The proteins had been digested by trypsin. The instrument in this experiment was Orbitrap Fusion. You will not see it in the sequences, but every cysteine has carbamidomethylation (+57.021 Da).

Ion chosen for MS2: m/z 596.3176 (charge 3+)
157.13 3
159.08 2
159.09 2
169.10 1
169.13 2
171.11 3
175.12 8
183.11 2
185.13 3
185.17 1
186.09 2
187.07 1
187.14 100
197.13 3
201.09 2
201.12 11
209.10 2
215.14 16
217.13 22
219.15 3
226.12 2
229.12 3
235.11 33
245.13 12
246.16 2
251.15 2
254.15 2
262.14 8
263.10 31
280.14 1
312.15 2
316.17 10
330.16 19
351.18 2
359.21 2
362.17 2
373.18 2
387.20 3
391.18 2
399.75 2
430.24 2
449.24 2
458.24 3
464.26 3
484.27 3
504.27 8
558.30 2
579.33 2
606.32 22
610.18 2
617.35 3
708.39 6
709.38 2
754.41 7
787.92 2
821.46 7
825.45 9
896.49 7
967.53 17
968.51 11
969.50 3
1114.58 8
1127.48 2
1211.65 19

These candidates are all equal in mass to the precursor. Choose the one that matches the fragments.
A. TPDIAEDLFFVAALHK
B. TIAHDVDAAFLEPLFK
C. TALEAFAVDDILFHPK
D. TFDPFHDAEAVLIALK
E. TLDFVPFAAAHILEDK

TLDFVPFAAAHILEDK (E). Per candidate, the matched b and y ions number 0 for A, 1 for B, 0 for C, 0 for D and 14 for E.

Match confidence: very high, 99%
Interpreted peaks: 262.14 -> y2 | 391.18 -> y3 | 504.27 -> y4 | 617.35 -> y5 | 754.41 -> y6 | 825.45 -> y7 | 896.49 -> y8 | 967.53 -> y9 | 484.27 -> y9++ | 1114.58 -> y10 | 1211.65 -> y11 | 606.32 -> y11++ | 215.14 -> b2 | 330.16 -> b3 | 373.18 -> y3-H2O | 197.13 -> b2-H2O | 312.15 -> b3-H2O | 187.14 -> a2 | 201.12 -> internal LD-CO | 209.10 -> internal AH | 217.13 -> internal PF-CO | 229.12 -> internal LD | 235.11 -> internal DF-CO | 245.13 -> internal PF | 251.15 -> internal HI | 263.10 -> internal DF | 316.17 -> internal PFA | 351.18 -> internal AAAH | 362.17 -> internal DFV | 387.20 -> internal PFAA | 458.24 -> internal PFAAA